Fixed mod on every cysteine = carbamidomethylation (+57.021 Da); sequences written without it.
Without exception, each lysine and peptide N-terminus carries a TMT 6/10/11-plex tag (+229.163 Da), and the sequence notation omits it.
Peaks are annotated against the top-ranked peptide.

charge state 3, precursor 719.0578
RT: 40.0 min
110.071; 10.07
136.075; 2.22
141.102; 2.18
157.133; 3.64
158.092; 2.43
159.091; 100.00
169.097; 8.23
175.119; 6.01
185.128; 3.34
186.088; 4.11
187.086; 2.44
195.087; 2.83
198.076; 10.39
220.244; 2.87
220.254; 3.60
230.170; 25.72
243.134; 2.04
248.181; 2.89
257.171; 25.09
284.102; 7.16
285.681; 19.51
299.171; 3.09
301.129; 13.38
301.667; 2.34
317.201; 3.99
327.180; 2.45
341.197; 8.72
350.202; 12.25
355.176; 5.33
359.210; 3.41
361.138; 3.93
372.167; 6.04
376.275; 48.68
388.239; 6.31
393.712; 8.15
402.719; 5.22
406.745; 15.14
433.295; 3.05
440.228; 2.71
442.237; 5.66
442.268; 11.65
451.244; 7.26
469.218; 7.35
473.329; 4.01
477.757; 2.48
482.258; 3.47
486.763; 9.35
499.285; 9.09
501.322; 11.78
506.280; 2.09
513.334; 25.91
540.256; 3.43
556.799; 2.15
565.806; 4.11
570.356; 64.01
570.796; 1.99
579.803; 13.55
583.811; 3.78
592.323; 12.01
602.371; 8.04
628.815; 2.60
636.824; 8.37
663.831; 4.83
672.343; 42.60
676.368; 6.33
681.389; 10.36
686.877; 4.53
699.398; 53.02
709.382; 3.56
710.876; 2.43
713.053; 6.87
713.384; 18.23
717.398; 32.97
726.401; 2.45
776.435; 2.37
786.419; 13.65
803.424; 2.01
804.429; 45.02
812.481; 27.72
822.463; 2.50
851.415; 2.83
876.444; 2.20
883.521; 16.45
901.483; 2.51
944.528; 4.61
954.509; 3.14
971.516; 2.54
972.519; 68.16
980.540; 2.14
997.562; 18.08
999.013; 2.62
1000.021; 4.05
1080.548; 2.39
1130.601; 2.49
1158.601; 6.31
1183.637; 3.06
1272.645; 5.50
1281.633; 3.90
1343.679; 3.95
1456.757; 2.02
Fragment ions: y1+ 376.275, y2+ 513.334, y2++ 257.171, y3+ 570.356, y3++ 285.681, y4+ 699.398, y4++ 350.202, y5+ 812.481, y5++ 406.745, y6+ 883.521, y6++ 442.268, y7+ 997.562, y7++ 499.285, y8+ 1183.637, y8++ 592.323, y10++ 676.368, b1+ 317.201, b2+ 388.239, b3+ 501.322, b4+ 602.371, b5+ 717.398, b6+ 804.429, b7+ 901.483, b8+ 972.519, b9+ 1158.601, b10+ 1272.645, b11+ 1343.679, b12+ 1456.757, y4-H2O+ 681.389, y4-H2O++ 341.197, y7-NH3+ 980.540, y8-NH3++ 583.811, y11-H2O++ 710.876, b6-H2O+ 786.419, b8-H2O+ 954.509, a3+ 473.329, a6+ 776.435, a8+ 944.528, a9+ 1130.601, parent-H2O+++ 713.053, parent-NH3+++ 713.384, int PA-CO 141.102, int AL-CO 157.133, int NA-CO 158.092, int PA 169.097, int AL 185.128, int NA 186.088, int GH 195.087, int LE 243.134, int NAL 299.171, int WN 301.129, int PAW 355.176, int AWN 372.167, int PAWN 469.218, int PAWNA 540.256, immonium H 110.071, immonium W 159.091, intact tag 230.170
What it could be:
- SALTDSPAWNALEGHK, probability 0.99
Chemical formula: C90[13C]8H153N23[15N]2O29; Theoretical neutral mass: 2154.1475 Da; Mass error: +1.9 ppm; Share of listed intensity explained: 80%; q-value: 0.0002; Neutral mass: 2154.152 Da; Residues the ladder does not order: none

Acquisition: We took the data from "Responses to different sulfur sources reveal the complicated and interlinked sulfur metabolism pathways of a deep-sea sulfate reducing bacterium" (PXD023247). Origin (species): Oceanidesulfovibrio marinus. Recorded for this sample: run type: fraction series; strain: CS1; material: cells. Digested with trypsin. Data were collected with HCD fragmentation on Q Exactive Plus.